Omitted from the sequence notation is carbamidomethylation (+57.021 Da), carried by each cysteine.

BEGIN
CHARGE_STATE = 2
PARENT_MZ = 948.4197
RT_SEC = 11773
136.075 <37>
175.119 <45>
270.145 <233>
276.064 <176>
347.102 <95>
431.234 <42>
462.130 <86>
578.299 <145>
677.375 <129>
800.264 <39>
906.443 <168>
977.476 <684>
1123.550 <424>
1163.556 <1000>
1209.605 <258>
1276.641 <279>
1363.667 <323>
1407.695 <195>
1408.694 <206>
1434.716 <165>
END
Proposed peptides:
  DCGEASLWANDVFANAR [70%]
  DCGEASIWANDVFANAR [30%]
These differ only by I and L, which have the same mass.
Peak identities (best match): 1163.56 is y10 | 977.48 is y9 | 1363.67 is y12 | 1276.64 is y11 | 276.06 is b2 | 906.44 is y8 | 1434.72 is y13 | 578.30 is y5 | 677.38 is y6 | 347.10 is internal CGE | 462.13 is b4 | 175.12 is y1 | 431.23 is y4

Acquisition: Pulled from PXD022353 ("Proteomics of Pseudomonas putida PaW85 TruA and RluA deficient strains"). Sample from Pseudomonas putida KT2440. Digested with trypsin. MS used: LTQ Orbitrap XL.